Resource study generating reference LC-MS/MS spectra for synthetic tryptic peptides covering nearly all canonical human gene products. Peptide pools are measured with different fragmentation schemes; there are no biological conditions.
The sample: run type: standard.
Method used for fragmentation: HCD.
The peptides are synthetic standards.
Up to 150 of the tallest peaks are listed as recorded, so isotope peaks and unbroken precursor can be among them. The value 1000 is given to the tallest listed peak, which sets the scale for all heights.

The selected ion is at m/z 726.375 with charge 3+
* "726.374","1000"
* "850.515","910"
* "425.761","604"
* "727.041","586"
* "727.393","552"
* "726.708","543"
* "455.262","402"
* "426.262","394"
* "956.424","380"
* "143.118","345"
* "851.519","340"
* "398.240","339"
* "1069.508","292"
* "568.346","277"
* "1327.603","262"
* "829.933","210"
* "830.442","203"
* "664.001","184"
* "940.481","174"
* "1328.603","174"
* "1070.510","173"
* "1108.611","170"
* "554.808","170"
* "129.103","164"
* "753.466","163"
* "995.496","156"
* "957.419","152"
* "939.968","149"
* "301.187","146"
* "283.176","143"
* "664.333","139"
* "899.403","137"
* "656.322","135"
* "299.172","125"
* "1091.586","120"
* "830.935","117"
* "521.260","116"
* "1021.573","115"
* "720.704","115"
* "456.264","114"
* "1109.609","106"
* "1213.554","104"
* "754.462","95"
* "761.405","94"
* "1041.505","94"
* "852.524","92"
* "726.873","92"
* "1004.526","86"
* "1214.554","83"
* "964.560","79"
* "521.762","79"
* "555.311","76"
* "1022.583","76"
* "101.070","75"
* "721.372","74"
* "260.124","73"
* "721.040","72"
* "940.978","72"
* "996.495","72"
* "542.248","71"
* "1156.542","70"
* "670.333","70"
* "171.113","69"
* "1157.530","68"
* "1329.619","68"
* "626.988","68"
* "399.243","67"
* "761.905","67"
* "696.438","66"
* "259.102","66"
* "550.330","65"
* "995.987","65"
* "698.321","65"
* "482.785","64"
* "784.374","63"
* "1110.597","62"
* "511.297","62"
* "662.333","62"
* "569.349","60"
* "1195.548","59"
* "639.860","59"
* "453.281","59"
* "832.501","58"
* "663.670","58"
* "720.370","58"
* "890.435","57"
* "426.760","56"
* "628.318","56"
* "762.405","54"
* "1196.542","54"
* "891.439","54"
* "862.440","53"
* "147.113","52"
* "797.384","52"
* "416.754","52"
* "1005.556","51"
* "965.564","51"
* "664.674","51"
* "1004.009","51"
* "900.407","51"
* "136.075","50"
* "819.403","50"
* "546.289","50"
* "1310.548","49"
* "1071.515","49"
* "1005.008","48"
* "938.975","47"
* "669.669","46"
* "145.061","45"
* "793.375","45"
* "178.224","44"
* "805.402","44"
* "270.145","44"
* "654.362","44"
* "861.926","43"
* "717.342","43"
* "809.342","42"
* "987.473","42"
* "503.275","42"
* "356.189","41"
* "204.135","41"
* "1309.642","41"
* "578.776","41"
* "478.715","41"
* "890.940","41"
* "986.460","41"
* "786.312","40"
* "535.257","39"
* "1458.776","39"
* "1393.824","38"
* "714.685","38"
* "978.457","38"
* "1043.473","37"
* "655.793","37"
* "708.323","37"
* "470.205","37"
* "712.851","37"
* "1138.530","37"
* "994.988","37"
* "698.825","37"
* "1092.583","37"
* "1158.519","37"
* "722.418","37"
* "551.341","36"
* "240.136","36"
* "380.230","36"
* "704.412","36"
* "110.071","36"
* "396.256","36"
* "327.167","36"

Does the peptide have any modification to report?
No, nothing to report.

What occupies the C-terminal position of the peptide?
Lysine, i.e. K.

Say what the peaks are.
{"147.113": "y1+", "204.135": "y2+", "301.187": "y3+", "398.240": "y4+", "455.262": "y5+", "568.346": "y6+", "696.438": "y7+", "753.466": "y8+", "850.515": "y9+", "425.761": "y9++", "964.560": "y10+", "482.785": "y10++", "1021.573": "y11+", "511.297": "y11++", "1108.611": "y12+", "554.808": "y12++", "639.860": "y14++", "761.405": "y17++", "829.933": "y18++", "939.968": "y20++", "626.988": "y20+++", "1004.009": "y21++", "669.669": "y21+++", "171.113": "b2+", "299.172": "b3+", "356.189": "b4+", "656.322": "b6+", "784.374": "b8+", "899.403": "b9+", "956.424": "b10+", "478.715": "b10++", "1069.508": "b11+", "535.257": "b11++", "1156.542": "b12+", "578.776": "b12++", "1213.554": "b13+", "1327.603": "b14+", "805.402": "b17++", "861.926": "b18++", "890.435": "b19++", "938.975": "b20++", "129.103": "y1-H2O+", "283.176": "y3-H2O+", "380.230": "y4-H2O+", "1091.586": "y12-NH3+", "546.289": "y12-NH3++", "994.988": "y21-H2O++", "995.496": "y21-NH3++", "470.205": "b10-NH3++", "1138.530": "b12-H2O+", "1195.548": "b13-H2O+", "655.793": "b14-NH3++", "143.118": "a2+", "628.318": "a6+", "1041.505": "a11+", "720.370": "p-H2O+++", "720.704": "p-NH3+++", "726.374": "p+++", "145.061": "int. SG", "259.102": "int. SGN", "453.281": "int. PGKIG", "101.070": "Q immonium", "110.071": "H immonium", "136.075": "Y immonium", "399.243": "y4+ M+1", "426.262": "y9++ M+1", "426.760": "y9++ M+2", "456.264": "y5+ M+1", "555.311": "y12++ M+1", "569.349": "y6+ M+1", "721.040": "p-NH3+++ M+1", "721.372": "p-NH3+++ M+2", "726.708": "p+++ M+1", "727.041": "p+++ M+2", "761.905": "y17++ M+1", "762.405": "y17++ M+2", "830.442": "y18++ M+1", "851.519": "y9+ M+1", "852.524": "y9+ M+2", "890.940": "b19++ M+1", "891.439": "b19++ M+2", "900.407": "b9+ M+1", "965.564": "y10+ M+1", "1022.583": "y11+ M+1", "1070.510": "b11+ M+1", "1071.515": "b11+ M+2", "1092.583": "y12-NH3+ M+1", "1109.609": "y12+ M+1", "1196.542": "b13-H2O+ M+1", "1214.554": "b13+ M+1", "1328.603": "b14+ M+1"}

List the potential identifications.
GIQGYHGADGISGNPGKIGPPGK
Reliability: confident
Other possibilities: none